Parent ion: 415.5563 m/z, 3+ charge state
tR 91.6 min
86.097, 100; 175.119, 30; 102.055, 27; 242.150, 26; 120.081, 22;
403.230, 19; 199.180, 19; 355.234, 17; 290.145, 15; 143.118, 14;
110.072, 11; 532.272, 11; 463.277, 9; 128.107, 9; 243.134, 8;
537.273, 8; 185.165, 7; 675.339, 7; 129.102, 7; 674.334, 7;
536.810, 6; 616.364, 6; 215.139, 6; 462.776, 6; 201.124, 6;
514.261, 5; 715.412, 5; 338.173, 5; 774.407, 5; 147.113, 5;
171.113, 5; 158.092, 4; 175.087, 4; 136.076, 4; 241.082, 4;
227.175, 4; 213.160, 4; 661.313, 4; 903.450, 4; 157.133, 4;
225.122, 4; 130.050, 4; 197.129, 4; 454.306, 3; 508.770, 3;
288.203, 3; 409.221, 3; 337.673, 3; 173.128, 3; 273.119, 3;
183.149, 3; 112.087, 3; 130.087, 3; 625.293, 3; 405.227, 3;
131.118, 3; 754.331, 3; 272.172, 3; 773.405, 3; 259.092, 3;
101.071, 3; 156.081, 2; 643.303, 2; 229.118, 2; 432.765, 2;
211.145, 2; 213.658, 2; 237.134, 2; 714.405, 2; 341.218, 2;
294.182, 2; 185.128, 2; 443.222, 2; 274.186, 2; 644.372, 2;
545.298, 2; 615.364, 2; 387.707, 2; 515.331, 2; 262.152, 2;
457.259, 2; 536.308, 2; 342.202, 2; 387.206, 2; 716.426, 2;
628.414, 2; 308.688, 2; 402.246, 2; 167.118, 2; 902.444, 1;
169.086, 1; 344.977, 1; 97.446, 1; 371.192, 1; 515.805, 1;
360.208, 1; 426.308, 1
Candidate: IQLVEEELDR with an M+1 precursor, 90% or QLTEEVEQLR, 5%
Theoretical neutral mass: 1242.6456 Da | Intensity explained: 54% | Cleavages seen: 8 of 9 | Measured neutral mass: 1243.647 Da (M+1 peak)
Assigned peaks, assuming the first:
86.10 L/I immonium
101.07 Q immonium
102.06 E immonium
112.09 R-NH3 immonium
158.09 y1-NH3
175.12 y1
185.17 LV-CO internal
201.12 VE-CO internal
213.16 LV internal
215.14 EL-CO internal
225.12 b2-NH3
229.12 VE internal
241.08 EE-H2O internal
242.15 b2
243.13 EL internal
259.09 EE internal
273.12 y2-NH3
290.15 y2
341.22 QLV internal
342.20 LVE internal
355.23 b3
403.23 y3
409.22 prec-H2O^3
426.31 a4
454.31 b4
514.26 y4-H2O
532.27 y4
643.30 y5-H2O
661.31 y5

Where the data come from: Taxon: Mus musculus. Experimental condition: material: whole brain lysate immunoprecipitate; treatment: anti-Gαo IP, GDP; dose: 100 µM nucleotide; extract: gel plug in-gel tryptic digest. The protease used was trypsin. Spectra from Q Exactive Plus, fragmentation method HCD.